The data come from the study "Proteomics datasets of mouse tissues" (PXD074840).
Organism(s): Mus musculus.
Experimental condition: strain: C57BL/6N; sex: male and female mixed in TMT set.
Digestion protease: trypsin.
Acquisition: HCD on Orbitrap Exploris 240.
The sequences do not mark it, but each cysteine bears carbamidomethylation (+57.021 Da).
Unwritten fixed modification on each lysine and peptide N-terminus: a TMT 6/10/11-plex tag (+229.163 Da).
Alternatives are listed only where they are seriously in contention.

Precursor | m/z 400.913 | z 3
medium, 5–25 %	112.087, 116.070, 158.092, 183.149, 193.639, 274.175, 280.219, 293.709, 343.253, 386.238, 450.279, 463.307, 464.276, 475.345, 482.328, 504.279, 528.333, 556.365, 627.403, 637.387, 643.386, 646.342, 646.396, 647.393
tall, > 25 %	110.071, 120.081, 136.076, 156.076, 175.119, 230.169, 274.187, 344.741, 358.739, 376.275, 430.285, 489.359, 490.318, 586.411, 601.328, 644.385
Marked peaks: 175.119 -> y1 +R, 274.187 -> y2 +V, 504.279 -> y4 +TE, 601.328 -> y5 +P, 193.639 -> b1²⁺ +R, 464.276 -> b6²⁺, 158.092 -> y1-NH3, 482.328 -> b2-NH3, 112.087 -> Imm-R-NH3, 230.169 -> whole tag
Hits:
#1 RLTPTEVR (prob. 99%)
Modifications: only the fixed ones
Matched intensity: 24%
Bond coverage: 5 of 7
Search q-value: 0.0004
From protein: Proteasome subunit alpha type-2 (Psma2, P49722)